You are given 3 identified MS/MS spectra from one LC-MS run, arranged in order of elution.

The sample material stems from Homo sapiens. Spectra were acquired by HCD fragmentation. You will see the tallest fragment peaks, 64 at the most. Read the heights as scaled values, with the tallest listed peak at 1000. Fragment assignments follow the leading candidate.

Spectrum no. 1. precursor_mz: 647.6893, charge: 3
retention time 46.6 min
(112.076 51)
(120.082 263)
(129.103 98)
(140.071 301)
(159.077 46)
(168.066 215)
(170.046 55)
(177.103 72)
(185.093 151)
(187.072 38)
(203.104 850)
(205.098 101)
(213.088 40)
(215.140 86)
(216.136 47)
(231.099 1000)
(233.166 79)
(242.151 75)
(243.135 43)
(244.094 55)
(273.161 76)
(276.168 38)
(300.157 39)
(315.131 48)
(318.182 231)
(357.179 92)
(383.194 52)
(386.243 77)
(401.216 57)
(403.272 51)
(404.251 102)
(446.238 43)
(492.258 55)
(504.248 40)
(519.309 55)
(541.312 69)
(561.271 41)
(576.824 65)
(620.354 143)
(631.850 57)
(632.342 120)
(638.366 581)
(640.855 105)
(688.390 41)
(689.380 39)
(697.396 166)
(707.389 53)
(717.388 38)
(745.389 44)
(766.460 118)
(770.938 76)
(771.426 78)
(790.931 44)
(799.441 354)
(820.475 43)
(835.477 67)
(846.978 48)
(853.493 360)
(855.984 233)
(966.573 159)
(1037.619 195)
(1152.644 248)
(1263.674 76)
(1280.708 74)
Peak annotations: 231.099 b2, 203.104 a2, 638.366 y6, 853.493 y8, 799.441 y15++, 120.082 imm F, 1152.644 y11, 855.984 y16++, 318.182 int IGF, 1037.619 y10, 697.396 y13++, 966.573 y9, 620.354 y6-H2O, 632.342 y12-NH3++, 766.460 y7, 640.855 y12++, 404.251 y4, 205.098 int GF, 129.103 y1-H2O, 357.179 int LQD, 215.140 int EI-CO, 386.243 y4-H2O, 770.938 y14++, 1263.674 y12-NH3, 242.151 int LQ, 1280.708 y12, 177.103 int GF-CO, 541.312 y5, 835.477 y8-H2O, 576.824 y11++, 631.850 y12-H2O++, 519.309 y10++, 244.094 int QD, 492.258 int PHGTV, 383.194 b4-H2O, 315.131 int QDA, 846.978 y16-H2O++, 216.136 int SK, 159.077 int GT, 790.931 y15-NH3++, 243.135 int EI, 446.238 int GFLQ, 688.390 y13-H2O++, 213.088 b2-H2O, 504.248 int FLQD, 300.157 int EIG, 187.072 int DA
Peptide call: TEIGFLQDALSKPHGTVK
Match confidence: high
PTMs: none; Molecular formula: C87H141N23O27; Precursor neutral mass: 1940.046 Da

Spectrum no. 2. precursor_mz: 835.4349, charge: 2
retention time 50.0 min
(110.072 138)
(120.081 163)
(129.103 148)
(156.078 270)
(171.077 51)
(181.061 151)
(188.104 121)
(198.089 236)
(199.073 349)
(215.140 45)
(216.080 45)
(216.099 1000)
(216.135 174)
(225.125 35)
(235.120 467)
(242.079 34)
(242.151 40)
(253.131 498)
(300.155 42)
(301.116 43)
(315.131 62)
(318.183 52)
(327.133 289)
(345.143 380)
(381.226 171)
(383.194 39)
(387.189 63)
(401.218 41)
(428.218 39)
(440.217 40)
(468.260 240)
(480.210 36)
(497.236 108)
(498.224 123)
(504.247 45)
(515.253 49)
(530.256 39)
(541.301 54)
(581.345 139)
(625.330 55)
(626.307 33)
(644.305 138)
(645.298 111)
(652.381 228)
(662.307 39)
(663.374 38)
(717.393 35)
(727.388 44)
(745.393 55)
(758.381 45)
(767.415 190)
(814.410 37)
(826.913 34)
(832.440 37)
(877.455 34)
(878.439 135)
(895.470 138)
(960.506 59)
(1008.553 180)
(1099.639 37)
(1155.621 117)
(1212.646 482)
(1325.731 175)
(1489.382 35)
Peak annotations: 216.099 b2, 253.131 y2, 1212.646 y11, 235.120 y2-H2O, 345.143 b3, 199.073 b2-NH3, 327.133 b3-H2O, 156.078 y1, 468.260 y4, 198.089 b2-H2O, 652.381 y6, 767.415 y7, 1008.553 y9, 1325.731 y12, 216.135 int SK, 381.226 y3, 120.081 imm F, 581.345 y5, 110.072 imm H, 644.305 b6-H2O, 895.470 y8, 878.439 y8-NH3, 498.224 b5-NH3, 188.104 a2, 1155.621 y10, 645.298 b6-NH3, 497.236 b5-H2O, 387.189 int DALS, 315.131 int QDA, 318.183 int IGF, 515.253 b5, 758.381 b7-NH3, 504.247 int FLQD, 300.155 int EIG, 242.151 int LQ, 440.217 b4-H2O, 428.218 int LQDA, 663.374 y12++, 877.455 y8-H2O
Peptide call: NTEIGFLQDALSKPH
Match confidence: high
PTMs: none; Molecular formula: C74H116N20O24; Precursor neutral mass: 1668.855 Da

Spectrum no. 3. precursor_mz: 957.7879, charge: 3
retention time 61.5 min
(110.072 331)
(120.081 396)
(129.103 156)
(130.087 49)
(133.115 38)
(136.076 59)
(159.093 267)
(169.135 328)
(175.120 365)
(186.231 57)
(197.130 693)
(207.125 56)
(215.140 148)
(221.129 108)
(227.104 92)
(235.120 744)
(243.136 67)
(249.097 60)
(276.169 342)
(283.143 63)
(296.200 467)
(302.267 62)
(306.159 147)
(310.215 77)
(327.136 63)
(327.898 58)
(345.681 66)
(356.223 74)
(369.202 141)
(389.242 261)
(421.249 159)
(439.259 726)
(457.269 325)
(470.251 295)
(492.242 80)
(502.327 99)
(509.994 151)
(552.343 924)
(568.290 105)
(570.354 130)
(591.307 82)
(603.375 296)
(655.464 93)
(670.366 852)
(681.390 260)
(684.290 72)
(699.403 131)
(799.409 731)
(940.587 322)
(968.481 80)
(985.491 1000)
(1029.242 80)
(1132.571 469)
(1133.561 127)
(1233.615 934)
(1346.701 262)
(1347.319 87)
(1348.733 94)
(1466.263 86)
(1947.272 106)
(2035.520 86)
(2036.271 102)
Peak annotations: 985.491 y8, 1233.615 y10, 670.366 y6, 235.120 int PH, 799.409 y7, 197.130 int IT-H2O, 1132.571 y9, 120.081 imm F, 175.120 y1, 110.072 imm H, 470.251 y4, 159.093 imm W, 1346.701 y11, 215.140 int IT, 306.159 int PHA, 369.202 y3, 221.129 b2-H2O, 591.307 int PHAWV, 492.242 int PHAW, 968.481 y8-NH3, 207.125 int PH-CO
Peptide call: [Acetyl]-VPHAWVMTC[Carbamidomethyl]GTDGAITFWESLTGHR
Match confidence: fairly high
PTMs: acetylation on the N-terminus and carbamidomethylation on C9; Molecular formula: C128H187N35O37S2; Precursor neutral mass: 2870.342 Da